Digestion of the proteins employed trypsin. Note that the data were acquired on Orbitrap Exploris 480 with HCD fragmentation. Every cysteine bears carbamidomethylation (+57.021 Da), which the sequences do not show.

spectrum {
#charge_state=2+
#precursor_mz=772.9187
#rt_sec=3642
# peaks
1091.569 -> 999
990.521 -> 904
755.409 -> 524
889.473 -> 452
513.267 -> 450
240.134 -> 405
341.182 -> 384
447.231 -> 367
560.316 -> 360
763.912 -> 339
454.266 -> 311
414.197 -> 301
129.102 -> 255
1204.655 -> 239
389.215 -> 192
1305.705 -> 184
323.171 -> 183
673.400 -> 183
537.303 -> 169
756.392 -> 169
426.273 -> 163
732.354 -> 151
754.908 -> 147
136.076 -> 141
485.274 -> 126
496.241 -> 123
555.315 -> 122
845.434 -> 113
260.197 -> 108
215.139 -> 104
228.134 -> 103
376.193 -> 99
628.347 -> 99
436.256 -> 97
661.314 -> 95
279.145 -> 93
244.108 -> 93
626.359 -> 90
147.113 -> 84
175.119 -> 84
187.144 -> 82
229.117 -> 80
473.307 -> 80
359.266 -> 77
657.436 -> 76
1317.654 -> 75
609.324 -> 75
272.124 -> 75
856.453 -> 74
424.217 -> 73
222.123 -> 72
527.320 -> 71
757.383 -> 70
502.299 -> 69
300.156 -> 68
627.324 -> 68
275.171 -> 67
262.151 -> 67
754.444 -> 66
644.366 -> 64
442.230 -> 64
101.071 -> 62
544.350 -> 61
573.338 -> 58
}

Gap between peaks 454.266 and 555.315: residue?
The interval measures 101.049 and matches threonine (T), residue mass 101.048.

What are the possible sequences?
[Gln->pyro-Glu]-QKTLTTDTIIANSR
Posterior probability: 0.99

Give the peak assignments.
y1 (175.12) | y2 (262.15) | y3 (376.19) | y4 (447.23) | y5 (560.32) | y6 (673.40) | y8 (889.47) | y9 (990.52) | y10 (1091.57) | y11 (1204.66) | y12 (1305.71) | b2 (240.13) | b3 (341.18) | b4 (454.27) | b5 (555.32) | b2-H2O (222.12) | b3-H2O (323.17) | b4-H2O (436.26) | b5-H2O (537.30) | a4 (426.27) | a5 (527.32) | parent-H2O^2 (763.91) | TL-CO internal (187.14) | TL internal (215.14) | immonium Q (101.07)